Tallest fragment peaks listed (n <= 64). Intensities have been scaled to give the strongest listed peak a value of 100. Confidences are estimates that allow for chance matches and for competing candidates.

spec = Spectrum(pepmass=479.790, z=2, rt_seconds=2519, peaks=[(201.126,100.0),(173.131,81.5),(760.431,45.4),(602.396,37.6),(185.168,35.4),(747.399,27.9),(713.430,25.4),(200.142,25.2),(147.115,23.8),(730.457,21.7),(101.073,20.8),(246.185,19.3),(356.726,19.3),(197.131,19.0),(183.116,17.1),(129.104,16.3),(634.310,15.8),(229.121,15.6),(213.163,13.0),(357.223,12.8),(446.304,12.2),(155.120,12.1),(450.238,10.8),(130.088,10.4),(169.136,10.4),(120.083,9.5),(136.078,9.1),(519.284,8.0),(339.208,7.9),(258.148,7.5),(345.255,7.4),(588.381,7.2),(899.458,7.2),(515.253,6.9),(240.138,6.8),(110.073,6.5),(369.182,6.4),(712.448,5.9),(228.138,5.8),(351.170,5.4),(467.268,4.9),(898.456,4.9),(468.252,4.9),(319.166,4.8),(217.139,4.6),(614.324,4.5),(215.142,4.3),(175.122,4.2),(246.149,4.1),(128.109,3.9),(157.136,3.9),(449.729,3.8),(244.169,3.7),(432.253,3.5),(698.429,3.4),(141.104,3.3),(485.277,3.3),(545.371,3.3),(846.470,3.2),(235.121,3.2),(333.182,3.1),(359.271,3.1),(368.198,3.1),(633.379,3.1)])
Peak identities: immonium Q 101.073 | y1-H2O 129.104 | y1-NH3 130.088 | y1 147.115 | a2 201.126 | y4-NH3++ 215.142 | b2 229.121 | internal-GVT-H2O 240.138 | y2 246.185 | internal-GVT 258.148 | y3 345.255 | y7-H2O++ 356.726 | y7-NH3++ 357.223 | y4 446.304 | y5 545.371 | y6 602.396 | b6 614.324 | y7-H2O 712.448 | y7-NH3 713.430 | y7 730.457
First choice: N[Deamidated]LQGVTVVK 0.98
Backbone bonds with an ion: 7 of 8; Protein: Large ribosomal subunit protein uL4 (rplD, A0A1D2KCZ3); Location: 169-177; Precursor neutral mass: 957.565 Da; Residues whose order the peaks leave open: N1-L2

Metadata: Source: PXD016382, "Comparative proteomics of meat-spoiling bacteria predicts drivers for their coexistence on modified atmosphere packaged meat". Sample conditions: material: bacterial cells; medium: meat simulation medium; time: exponential growth phase. Peptides were generated by digestion with trypsin. Instrument used: Q Exactive HF-X. Fragmentation used: HCD.